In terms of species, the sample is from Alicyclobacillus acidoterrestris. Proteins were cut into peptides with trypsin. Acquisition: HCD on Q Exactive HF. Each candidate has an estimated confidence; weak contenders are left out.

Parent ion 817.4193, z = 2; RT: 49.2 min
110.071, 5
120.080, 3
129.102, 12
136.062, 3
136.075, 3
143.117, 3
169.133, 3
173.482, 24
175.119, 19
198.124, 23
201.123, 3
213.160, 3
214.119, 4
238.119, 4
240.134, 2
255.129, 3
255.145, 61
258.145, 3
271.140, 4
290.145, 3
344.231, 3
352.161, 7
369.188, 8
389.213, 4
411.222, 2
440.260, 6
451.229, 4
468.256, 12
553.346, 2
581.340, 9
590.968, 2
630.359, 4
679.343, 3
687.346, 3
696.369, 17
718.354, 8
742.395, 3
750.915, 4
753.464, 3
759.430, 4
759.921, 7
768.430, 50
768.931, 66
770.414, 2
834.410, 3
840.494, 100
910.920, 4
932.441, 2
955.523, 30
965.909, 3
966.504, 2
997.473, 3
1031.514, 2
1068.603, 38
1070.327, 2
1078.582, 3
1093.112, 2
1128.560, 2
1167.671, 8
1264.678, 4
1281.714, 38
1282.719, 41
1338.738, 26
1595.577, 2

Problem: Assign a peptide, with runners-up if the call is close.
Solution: {"S(ph)KGNVIDPLQLVDR": "very strong"}

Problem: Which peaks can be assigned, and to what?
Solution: y(1) at 175.119, b(2)-H3PO4 at 198.124, internal VI at 213.160, internal NV at 214.119, b(3)-H3PO4 at 255.145, internal GNV at 271.140, y(2) at 290.145, b(4)-H3PO4 at 369.188, y(3) at 389.213, b(5)-H3PO4 at 468.256, b(6)-H3PO4 at 581.340, y(5) at 630.359, b(7)-H3PO4 at 696.369, prec-H3PO4 2+ at 768.430, prec-H3PO4 2+ M+1 at 768.931, y(7) at 840.494, y(8) at 955.523, y(9) at 1068.603, y(10) at 1167.671, y(11)-NH3 at 1264.678, y(11) at 1281.714, y(11) M+1 at 1282.719, y(12) at 1338.738

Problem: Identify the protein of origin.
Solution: Methionine--tRNA ligase (metG, T0DPA1), residues 305 to 318.